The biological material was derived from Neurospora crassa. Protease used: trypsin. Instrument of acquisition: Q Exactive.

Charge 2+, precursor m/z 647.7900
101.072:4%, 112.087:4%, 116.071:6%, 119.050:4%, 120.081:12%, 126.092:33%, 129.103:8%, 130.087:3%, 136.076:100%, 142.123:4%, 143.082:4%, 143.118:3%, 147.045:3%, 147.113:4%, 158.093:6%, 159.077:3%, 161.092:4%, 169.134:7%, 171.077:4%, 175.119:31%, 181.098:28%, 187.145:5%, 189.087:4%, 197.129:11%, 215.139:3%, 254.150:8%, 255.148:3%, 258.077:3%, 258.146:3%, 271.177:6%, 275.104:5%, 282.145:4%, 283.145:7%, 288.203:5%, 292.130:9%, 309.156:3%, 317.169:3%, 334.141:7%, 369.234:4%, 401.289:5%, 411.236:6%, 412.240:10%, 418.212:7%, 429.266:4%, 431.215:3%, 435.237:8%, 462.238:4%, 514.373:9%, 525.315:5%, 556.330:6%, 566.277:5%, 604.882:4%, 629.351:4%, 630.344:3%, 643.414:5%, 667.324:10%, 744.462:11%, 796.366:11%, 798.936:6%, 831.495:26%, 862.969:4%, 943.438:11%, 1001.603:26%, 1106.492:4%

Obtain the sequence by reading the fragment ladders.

The uncharged mass of the precursor at m/z 647.7900 (2+) is 1293.565 Da.

y series from the C-terminal end, starting value H2O + H+ (19.018):
y1 175.119: +156.101 = R
y3 435.237: +260.118 = a gap that could be L/I + M(+15.99), or P + Y
y4 566.277: +131.040 = M
y5 667.324: +101.047 = T
y6 796.366: +129.042 = E
y7 943.438: +147.072 = F
y8 1106.492: +163.054 = Y
From the last y ion to the whole peptide (MH+): 188.08 = a gap that could be G + M, or S + T

Together the steps give [gap 188.08]YFETM[gap 260.118]R, with each open stretch written as its mass.

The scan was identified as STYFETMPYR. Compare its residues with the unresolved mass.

ST weighs 188.080, for the gap of 188.08.
PY weighs 260.116, for the gap of 260.118.
Total: 1293.570 Da calculated, 1293.565 Da from the precursor.

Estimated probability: 0.99
Interpreted peaks:
136.076	immonium Y
175.119	y(1)+
120.081	immonium F
943.438	y(7)+
796.366	y(6)+
667.324	y(5)+
435.237	y(3)+
334.141	b(3)-H2O+
418.212	y(3)-NH3+
158.093	y(1)-NH3+
566.277	y(4)+
189.087	b(2)+
161.092	a(2)+
171.077	b(2)-H2O+
112.087	immonium R-NH3
1106.492	y(8)+